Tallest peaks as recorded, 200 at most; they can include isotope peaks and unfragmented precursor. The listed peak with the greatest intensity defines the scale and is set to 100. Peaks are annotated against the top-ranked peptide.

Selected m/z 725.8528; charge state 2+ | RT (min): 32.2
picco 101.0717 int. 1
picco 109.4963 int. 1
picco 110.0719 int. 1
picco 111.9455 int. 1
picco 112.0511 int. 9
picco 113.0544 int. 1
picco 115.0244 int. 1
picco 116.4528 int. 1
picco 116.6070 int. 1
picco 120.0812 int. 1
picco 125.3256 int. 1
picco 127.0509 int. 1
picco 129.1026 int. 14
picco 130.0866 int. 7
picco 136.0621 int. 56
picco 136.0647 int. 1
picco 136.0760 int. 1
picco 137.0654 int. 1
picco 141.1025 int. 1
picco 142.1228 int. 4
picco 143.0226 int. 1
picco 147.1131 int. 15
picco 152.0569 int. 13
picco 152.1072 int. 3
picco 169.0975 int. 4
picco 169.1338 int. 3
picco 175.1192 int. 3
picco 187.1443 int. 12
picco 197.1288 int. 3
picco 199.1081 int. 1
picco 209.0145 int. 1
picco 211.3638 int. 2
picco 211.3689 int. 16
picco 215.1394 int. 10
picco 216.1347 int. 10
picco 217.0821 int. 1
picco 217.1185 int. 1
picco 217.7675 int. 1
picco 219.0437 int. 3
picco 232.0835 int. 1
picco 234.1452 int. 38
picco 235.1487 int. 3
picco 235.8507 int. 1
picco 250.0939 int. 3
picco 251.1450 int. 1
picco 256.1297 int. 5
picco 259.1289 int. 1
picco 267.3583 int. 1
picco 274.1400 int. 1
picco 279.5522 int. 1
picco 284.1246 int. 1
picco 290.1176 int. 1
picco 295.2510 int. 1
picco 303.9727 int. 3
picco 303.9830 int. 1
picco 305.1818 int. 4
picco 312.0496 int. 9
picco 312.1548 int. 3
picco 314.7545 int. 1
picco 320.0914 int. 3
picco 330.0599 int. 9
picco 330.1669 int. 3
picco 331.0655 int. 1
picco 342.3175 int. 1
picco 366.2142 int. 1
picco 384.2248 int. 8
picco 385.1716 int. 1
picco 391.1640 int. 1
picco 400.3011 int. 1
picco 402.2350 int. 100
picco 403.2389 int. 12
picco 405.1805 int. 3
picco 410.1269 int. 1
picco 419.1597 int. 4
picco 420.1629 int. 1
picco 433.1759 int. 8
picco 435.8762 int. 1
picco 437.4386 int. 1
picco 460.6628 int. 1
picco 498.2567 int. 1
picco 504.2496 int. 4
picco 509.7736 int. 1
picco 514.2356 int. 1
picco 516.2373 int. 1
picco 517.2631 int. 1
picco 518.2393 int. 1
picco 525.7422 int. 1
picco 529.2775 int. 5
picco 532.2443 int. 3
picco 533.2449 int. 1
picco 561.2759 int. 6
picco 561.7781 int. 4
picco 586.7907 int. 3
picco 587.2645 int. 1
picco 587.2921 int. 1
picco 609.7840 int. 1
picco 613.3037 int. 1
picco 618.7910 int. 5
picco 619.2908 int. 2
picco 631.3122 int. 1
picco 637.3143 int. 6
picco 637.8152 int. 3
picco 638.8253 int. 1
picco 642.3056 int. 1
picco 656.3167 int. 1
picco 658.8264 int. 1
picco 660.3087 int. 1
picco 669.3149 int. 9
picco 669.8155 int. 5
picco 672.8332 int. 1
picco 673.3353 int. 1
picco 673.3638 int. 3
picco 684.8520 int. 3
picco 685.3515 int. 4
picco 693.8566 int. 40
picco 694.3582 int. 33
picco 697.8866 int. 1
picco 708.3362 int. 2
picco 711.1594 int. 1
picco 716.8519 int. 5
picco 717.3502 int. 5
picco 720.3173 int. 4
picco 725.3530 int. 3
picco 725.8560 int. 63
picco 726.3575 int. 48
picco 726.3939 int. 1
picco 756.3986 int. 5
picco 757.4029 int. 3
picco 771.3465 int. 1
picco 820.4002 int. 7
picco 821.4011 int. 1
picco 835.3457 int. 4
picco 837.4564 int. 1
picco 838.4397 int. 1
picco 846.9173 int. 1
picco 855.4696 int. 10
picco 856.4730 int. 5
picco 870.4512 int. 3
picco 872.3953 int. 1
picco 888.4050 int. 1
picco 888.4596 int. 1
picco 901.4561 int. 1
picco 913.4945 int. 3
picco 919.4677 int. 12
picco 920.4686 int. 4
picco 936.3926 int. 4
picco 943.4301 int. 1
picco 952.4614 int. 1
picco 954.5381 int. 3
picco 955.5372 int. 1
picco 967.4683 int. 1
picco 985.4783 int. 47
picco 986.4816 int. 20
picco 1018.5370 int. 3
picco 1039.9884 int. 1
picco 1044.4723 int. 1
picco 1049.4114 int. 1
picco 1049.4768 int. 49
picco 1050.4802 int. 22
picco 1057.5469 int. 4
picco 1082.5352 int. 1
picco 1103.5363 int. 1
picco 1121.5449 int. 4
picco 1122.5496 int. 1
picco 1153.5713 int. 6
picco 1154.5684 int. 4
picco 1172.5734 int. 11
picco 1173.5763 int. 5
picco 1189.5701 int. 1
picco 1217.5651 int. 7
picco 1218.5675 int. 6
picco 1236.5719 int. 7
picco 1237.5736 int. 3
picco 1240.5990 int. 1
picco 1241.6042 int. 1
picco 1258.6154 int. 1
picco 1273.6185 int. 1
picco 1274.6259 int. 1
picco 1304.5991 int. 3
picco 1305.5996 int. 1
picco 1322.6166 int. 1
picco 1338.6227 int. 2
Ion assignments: 147.1131 -> y1 +K | 234.1452 -> y2 +S | 305.1818 -> y3 +A | 402.2350 -> y4 +P | 517.2631 -> y5 +D | 673.3638 -> y6 +R | 820.4002 -> y7 +M(ox) | 919.4677 -> y8 +V | 1018.5370 -> y9 +V | 509.7736 -> y9^2+ | 1121.5449 -> y10 +C | 561.2759 -> y10^2+ | 1236.5719 -> y11 +D | 618.7910 -> y11^2+ | 669.3149 -> y12^2+ +T | 215.1394 -> b2 +LT | 330.1669 -> b3 +D | 433.1759 -> b4 +C | 532.2443 -> b5 +V | 631.3122 -> b6 +V | 1049.4768 -> b9 +M(ox)RD | 1217.5651 -> b11 +PA | 1304.5991 -> b12 +S | 129.1026 -> y1-18 | 130.0866 -> y1-17 | 216.1347 -> y2-18 | 217.1185 -> y2-17 | 384.2248 -> y4-18 | 756.3986 -> y7-64 | 855.4696 -> y8-64 | 901.4561 -> y8-18 | 954.5381 -> y9-64 | 1057.5469 -> y10-64 | 1103.5363 -> y10-18 | 529.2775 -> y10-64^2+ | 1172.5734 -> y11-64 | 586.7907 -> y11-64^2+ | 609.7840 -> y11-18^2+ | 1273.6185 -> y12-64 | 637.3143 -> y12-64^2+ | 660.3087 -> y12-18^2+ | 197.1288 -> b2-18 | 312.1548 -> b3-18 | 514.2356 -> b5-18 | 613.3037 -> b6-18 | 870.4512 -> b8-64 | 985.4783 -> b9-64 | 516.2373 -> b9-18^2+ | 1082.5352 -> b10-64 | 1153.5713 -> b11-64 | 1240.5990 -> b12-64 | 187.1443 -> a2 | 405.1805 -> a4 | 504.2496 -> a5 | 1189.5701 -> a11 | 693.8566 -> prec-64^2+ | 716.8519 -> prec-18^2+ | 725.8560 -> prec^2+ | 141.1025 -> internal-PA-28 | 169.0975 -> internal-PA | 217.0821 -> internal-TD | 219.0437 -> internal-DC | 256.1297 -> internal-PAS | 284.1246 -> internal-DPA | 320.0914 -> internal-TDC | 419.1597 -> internal-TDCV | 518.2393 -> internal-VM(ox)RD | 235.1487 -> y2 iso1 | 403.2389 -> y4 iso1 | 420.1629 -> internal-TDCV iso1 | 533.2449 -> b5 iso1 | 561.7781 -> y10^2+ iso1 | 587.2921 -> y11-64^2+ iso1 | 619.2908 -> y11^2+ iso1 | 637.8152 -> y12-64^2+ iso1 | 669.8155 -> y12^2+ iso1 | 694.3582 -> prec-64^2+ iso1 | 717.3502 -> prec-18^2+ iso1 | 726.3575 -> prec^2+ iso1 | 757.4029 -> y7-64 iso1 | 821.4011 -> y7 iso1 | 856.4730 -> y8-64 iso1 | 920.4686 -> y8 iso1 | 955.5372 -> y9-64 iso1 | 986.4816 -> b9-64 iso1 | 1050.4802 -> b9 iso1 | 1122.5496 -> y10 iso1 | 1154.5684 -> b11-64 iso1 | 1173.5763 -> y11-64 iso1 | 1218.5675 -> b11 iso1 | 1237.5736 -> y11 iso1 | 1241.6042 -> b12-64 iso1 | 1274.6259 -> y12-64 iso1 | 1305.5996 -> b12 iso1
Top hit: LTDCVVM(ox)RDPASK
Match probability: 99%
Calculated monoisotopic mass: 1449.6956 Da
Mass error: -3.1 ppm
Matched intensity: 79%
Protein: Heterogeneous nuclear ribonucleoproteins A2/B1 (Hnrnpa2b1, O88569)
Location: 47-59
Taxon: Mus musculus
Stretches of unproven order: none

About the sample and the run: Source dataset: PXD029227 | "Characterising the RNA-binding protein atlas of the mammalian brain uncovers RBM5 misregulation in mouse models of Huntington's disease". This one is from Mus musculus. Sample details: material: brain hemisphere dissociated cells; genotype: wild type (R6/2 littermate); treatment: UV cross-linked (254 nm); extract: oligo(dT) pull-down of RNA-bound peptides; method: Q Exactive HF, C18 nanoLC, DDA. Proteins were cut into peptides with trypsin. Fragmentation: HCD.